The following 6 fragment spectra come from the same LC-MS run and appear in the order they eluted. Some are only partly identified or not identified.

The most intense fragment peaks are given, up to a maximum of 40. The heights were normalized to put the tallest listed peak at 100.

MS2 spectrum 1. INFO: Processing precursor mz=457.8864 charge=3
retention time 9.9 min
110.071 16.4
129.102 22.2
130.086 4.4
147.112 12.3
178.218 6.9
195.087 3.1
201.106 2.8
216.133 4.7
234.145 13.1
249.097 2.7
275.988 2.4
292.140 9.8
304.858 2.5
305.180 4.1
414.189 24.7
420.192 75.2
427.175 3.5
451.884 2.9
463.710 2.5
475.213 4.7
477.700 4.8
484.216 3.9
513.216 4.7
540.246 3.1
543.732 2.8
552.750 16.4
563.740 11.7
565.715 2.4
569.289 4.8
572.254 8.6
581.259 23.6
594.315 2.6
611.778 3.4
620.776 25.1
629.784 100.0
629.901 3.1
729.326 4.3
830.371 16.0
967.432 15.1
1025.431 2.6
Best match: IPGHHTC(cam)YTASK (almost certain, 99%)
Molecular formula: C59H90N18O18S; Bonds covered: 10 of 11; Precursor neutral mass: 1370.637 Da
Peak identities: 110.071: imm. H | 129.102: y1-18 | 130.086: y1-17 | 147.112: y1 | 195.087: internal GH | 216.133: y2-18 | 234.145: y2 | 292.140: internal PGH | 305.180: y3 | 420.192: y11^3 | 451.884: p-18^3 | 475.213: y8-18^2 | 484.216: y8^2 | 552.750: y9^2 | 569.289: y5 | 572.254: y10-18^2 | 581.259: y10^2 | 620.776: y11-18^2 | 629.784: y11^2 | 729.326: y6 | 830.371: y7 | 967.432: y8

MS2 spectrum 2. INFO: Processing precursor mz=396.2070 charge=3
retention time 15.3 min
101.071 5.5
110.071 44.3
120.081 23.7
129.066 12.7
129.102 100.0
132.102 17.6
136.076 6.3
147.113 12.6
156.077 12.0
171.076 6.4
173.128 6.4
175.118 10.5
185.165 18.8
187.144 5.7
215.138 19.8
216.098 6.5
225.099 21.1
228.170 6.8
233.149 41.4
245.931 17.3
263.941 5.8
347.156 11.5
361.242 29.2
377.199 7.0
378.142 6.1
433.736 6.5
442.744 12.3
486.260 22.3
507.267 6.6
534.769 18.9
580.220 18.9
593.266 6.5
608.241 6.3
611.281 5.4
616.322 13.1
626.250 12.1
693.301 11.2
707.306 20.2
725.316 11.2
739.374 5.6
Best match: TNSHGETVKTL (almost certain, 99%)
Molecular formula: C49H83N15O19; Bonds covered: 6 of 10; Precursor neutral mass: 1185.599 Da
Peak identities: 110.071: imm. H | 132.102: y1 | 215.138: y2-18 | 216.098: b2 | 233.149: y2 | 361.242: y3 | 433.736: y8-18^2 | 442.744: y8^2 | 486.260: y9^2 | 534.769: y10-17^2 | 608.241: b6-18 | 626.250: b6

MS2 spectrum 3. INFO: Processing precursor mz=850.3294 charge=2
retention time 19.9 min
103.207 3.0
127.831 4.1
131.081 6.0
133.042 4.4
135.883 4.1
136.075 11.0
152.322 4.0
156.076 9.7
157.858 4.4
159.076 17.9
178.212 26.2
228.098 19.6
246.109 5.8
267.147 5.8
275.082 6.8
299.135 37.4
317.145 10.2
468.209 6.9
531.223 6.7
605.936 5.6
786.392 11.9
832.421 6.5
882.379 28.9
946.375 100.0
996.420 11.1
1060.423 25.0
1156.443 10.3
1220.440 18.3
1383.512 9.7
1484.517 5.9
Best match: SASAYC(cam)NPSMQAEM(ox)H (about even, 50%); alternatively SASAYC(cam)NPSM(ox)QAEMH (about even, 45%)
The doubt is over which residue is modified.
Precursor neutral mass: 1698.644 Da
Peak identities, taking the likeliest candidate: 131.081: a2 | 133.042: imm. C(cam) | 136.075: imm. Y | 156.076: y1 | 159.076: b2 | 228.098: b3-18 | 246.109: b3 | 275.082: internal C(cam)N | 299.135: b4-18 | 317.145: b4 | 882.379: y8-64 | 946.375: y8 | 996.420: y9-64 | 1060.423: y9 | 1156.443: y10-64 | 1220.440: y10 | 1383.512: y11

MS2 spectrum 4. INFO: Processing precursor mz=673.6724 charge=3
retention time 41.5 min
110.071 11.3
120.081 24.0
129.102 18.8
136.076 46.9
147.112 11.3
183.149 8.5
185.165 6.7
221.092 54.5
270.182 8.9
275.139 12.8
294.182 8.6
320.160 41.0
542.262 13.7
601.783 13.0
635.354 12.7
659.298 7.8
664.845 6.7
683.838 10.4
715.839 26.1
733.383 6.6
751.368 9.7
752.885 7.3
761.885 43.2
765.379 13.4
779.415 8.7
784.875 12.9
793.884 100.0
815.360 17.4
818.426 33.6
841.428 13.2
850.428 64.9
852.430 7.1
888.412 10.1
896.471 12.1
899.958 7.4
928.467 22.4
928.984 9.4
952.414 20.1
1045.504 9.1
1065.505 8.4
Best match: YGVLGVLDHLHGTDTM(ox)FK (almost certain, 99%)
Molecular formula: C91H139N23O27S; Bonds covered: 14 of 17; Precursor neutral mass: 2017.995 Da
Peak identities: 110.071: imm. H | 120.081: imm. F | 129.102: y1-18 | 136.076: imm. Y | 147.112: y1 | 221.092: b2 | 270.182: internal GVL | 294.182: y2 | 320.160: b3 | 542.262: y4 | 601.783: y10^2 | 659.298: y11^2 | 683.838: y12-64^2 | 715.839: y12^2 | 733.383: y13-64^2 | 751.368: y7-64 | 761.885: y14-64^2 | 765.379: y13^2 | 784.875: y14-18^2 | 793.884: y14^2 | 815.360: y7 | 818.426: y15-64^2 | 841.428: y15-18^2 | 850.428: y15^2 | 888.412: y8-64 | 896.471: y17-64^2 | 899.958: y16^2 | 928.467: y17^2 | 928.984: y17^2+i | 952.414: y8 | 1065.505: y9

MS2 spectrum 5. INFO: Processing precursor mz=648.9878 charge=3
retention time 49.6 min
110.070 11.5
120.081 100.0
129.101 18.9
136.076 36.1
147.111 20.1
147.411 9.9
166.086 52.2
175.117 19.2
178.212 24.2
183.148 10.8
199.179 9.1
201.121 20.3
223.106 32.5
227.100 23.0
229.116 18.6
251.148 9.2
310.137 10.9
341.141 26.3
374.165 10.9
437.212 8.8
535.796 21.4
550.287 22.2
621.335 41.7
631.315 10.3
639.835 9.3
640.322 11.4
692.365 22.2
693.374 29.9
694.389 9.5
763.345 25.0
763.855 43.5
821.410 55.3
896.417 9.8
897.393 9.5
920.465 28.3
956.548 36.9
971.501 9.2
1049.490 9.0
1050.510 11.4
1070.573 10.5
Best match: DLAHLAAEVEGKC(cam)LQSGF (almost certain, 99%)
Molecular formula: C84H133N23O28S; Bonds covered: 11 of 17; Precursor neutral mass: 1943.942 Da
Peak identities: 110.070: imm. H | 120.081: imm. F | 166.086: y1 | 201.121: a2 | 223.106: y2 | 229.116: b2 | 251.148: internal HL | 310.137: y3 | 437.212: b4 | 550.287: b5 | 621.335: b6 | 692.365: b7 | 821.410: b8 | 896.417: y8 | 920.465: b9 | 1049.490: b10 | 1050.510: b10+i

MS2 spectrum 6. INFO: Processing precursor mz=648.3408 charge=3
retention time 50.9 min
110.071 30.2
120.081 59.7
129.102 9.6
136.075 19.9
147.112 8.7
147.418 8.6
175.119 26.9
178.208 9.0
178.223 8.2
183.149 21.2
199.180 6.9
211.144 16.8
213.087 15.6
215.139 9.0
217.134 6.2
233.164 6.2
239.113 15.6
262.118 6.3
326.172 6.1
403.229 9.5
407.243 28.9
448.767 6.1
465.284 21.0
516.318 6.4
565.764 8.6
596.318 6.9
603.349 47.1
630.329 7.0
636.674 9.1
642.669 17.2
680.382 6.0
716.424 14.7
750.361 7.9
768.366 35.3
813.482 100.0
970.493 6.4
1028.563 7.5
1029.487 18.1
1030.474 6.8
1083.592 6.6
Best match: HTLIMGDFNTPLSILDR (almost certain, 99%)
Molecular formula: C86H139N23O26S; Bonds covered: 12 of 16; Precursor neutral mass: 1942.001 Da
Peak identities: 110.071: imm. H | 120.081: imm. F | 175.119: y1 | 183.149: internal PL-28 | 211.144: internal PL | 215.139: internal TL | 239.113: b2 | 262.118: internal FN | 403.229: y3 | 407.243: y7^2 | 448.767: y8-18^2 | 465.284: b4 | 516.318: y4 | 565.764: b10^2 | 596.318: b5 | 603.349: y5 | 642.669: p-17^3 | 716.424: y6 | 750.361: b7-18 | 768.366: b7 | 813.482: y7 | 1028.563: y9 | 1029.487: b9 | 1030.474: b9+i

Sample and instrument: Synthetic tryptic peptides representing human proteins were made in pools of about 1,000 peptides and measured by LC-MS/MS. Runs differ by peptide pool and by fragmentation method (HCD, CID, ETD, EThCD), to build a spectral library for deep-learning spectrum prediction. Recorded for this sample: run type: standard; material: synthetic tryptic peptide pool. Spectra were recorded on Orbitrap Fusion ETD using HCD fragmentation. Material: synthetic peptides.